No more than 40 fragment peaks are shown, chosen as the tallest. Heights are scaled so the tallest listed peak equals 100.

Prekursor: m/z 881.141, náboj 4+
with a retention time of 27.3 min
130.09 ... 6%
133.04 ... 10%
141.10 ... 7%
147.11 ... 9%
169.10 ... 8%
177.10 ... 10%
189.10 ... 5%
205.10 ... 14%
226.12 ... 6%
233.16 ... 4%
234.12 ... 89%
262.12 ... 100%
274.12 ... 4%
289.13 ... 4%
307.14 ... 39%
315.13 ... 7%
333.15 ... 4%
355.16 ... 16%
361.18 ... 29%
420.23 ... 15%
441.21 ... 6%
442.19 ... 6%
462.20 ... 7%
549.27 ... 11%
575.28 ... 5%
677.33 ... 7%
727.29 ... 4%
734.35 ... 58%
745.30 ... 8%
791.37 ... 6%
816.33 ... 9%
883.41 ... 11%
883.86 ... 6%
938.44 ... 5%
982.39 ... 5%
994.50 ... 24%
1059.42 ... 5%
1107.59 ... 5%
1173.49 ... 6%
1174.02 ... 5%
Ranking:
1) (+57.02)-GFVPAGESSSEAGGENYKDADEC(+57.02)LLFGQEIC(+57.02)K 40%
2) other 60%
Peak assignments: 147.11 (y1); 307.14 (y2); 420.23 (y3); 549.27 (y4); 677.33 (y5); 734.35 (y6); 441.21 (y7++); 994.50 (y8); 1107.59 (y9); 262.12 (b2); 361.18 (b3); 130.09 (y1-NH3); 289.13 (y2-H2O); 234.12 (a2); 141.10 (internal PA-CO); 169.10 (internal PA); 177.10 (internal FG-CO); 205.10 (internal FG); 226.12 (internal PAG); 274.12 (internal C(+57.02)L); 315.13 (internal GQE); 333.15 (internal FGQ); 355.16 (internal PAGE); 442.19 (internal PAGES); 462.20 (internal FGQE); 133.04 (Imm-C(cam))

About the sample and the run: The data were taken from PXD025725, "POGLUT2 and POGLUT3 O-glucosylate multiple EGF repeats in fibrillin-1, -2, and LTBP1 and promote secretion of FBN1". Origin (species): Homo sapiens. Conditions of this sample: strain: HEK293T; material: recombinant protein purified from conditioned medium; genotype: wild type; protein: LTBP1. Proteins were cut into peptides with trypsin. These are HCD spectra acquired on Q Exactive.